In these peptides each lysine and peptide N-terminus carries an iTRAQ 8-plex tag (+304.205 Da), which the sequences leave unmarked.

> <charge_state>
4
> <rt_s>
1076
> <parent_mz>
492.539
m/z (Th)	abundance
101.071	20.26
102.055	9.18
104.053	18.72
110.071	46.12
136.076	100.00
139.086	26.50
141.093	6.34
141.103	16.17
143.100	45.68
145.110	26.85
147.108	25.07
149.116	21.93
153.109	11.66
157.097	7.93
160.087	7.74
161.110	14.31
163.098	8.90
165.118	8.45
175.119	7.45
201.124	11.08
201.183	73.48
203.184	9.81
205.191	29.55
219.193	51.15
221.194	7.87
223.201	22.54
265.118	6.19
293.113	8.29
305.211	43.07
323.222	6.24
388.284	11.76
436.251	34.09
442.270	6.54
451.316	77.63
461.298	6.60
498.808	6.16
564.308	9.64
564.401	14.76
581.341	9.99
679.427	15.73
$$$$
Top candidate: MQKYEDIK 99%
Formula: C67[13C]21H147N20[15N]3O24S | Calculated mass: 1966.1326 Da | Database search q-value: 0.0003 | Order taken from the database: Y4-E5
Assigned peaks:
- Imm-Q, 101.07
- Imm-E, 102.06
- Imm-M, 104.05
- Imm-Y, 136.08
- whole tag, 305.21
- b_1, 436.25
- y_1, 451.32
- b_3 2+, 498.81
- b_2, 564.31
- y_2, 564.40
- y_3, 679.43

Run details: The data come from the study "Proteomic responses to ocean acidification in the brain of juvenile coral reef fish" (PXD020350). Species sampled: Acanthochromis polyacanthus. Sample details: material: whole brain; time: juvenile, 5 weeks old; extract: protein, tryptic peptides, SCX fractionated; mixed channels: control and elevated CO2 (short-term, long-term, inter-generational) for sensitive and tolerant parental phenotypes. Protease for the digest: trypsin. Acquisition instrument: Q Exactive HF.